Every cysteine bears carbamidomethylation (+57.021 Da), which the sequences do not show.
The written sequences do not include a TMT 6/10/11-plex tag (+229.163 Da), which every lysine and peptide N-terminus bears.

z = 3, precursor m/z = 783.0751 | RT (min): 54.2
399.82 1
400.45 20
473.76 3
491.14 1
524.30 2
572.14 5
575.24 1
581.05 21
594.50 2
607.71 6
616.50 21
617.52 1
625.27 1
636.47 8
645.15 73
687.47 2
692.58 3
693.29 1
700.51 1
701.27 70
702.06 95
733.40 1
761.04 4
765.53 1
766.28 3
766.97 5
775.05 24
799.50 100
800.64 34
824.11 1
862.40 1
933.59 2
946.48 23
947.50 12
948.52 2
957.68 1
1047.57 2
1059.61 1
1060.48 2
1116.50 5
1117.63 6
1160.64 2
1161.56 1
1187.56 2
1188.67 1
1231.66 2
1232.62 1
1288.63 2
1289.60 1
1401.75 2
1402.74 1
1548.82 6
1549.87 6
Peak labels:
y7 799.50
y7 2+ 400.45
y8 +F 946.48
y8 2+ 473.76
y10 +GL 1116.50
y11 +A 1187.56
b8 2+ 524.30
b9 +L 1160.64
b9 2+ 581.05
b10 +A 1231.66
b10 2+ 616.50
b11 +G 1288.63
b11 2+ 645.15
b12 +L 1401.75
b12 2+ 701.27
b13 +F 1548.82
b13 2+ 775.05
b12-H2O 2+ 692.58
y7 iso1 800.64
y8 iso1 947.50
b9 iso1 1161.56
y11 iso1 1188.67
b10 iso1 1232.62
b11 iso1 1289.60
b12 iso1 1402.74
b13 iso1 1549.87
Plausible peptides:
- TLMSAEANLAGLFPPNGMQR, 0.99
Modified residues: only the fixed ones; Theoretical neutral mass: 2346.2027 Da; Precursor error: +0.3 ppm; Organism: Homo sapiens; Observed mass: 2346.203 Da; Order not fixed by the main ion series: T1-N8, P14-R20

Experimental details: The sample was prepared from Homo sapiens. The study evaluates how the choice of heating temperatures affects the sensitivity of the proteome integral solubility alteration (PISA) thermal shift assay. Human cell line lysate was treated with a ligand (here 10 mM NAD) or control, heated at selected temperatures (52 and 54 °C), and the soluble fractions were compared by TMT-based quantitative proteomics. Experimental condition: material: cell line lysate. Proteins were digested with trypsin. Fragmentation by CID; spectra measured on Orbitrap Fusion. Fragment tolerance: 0.5 m/z.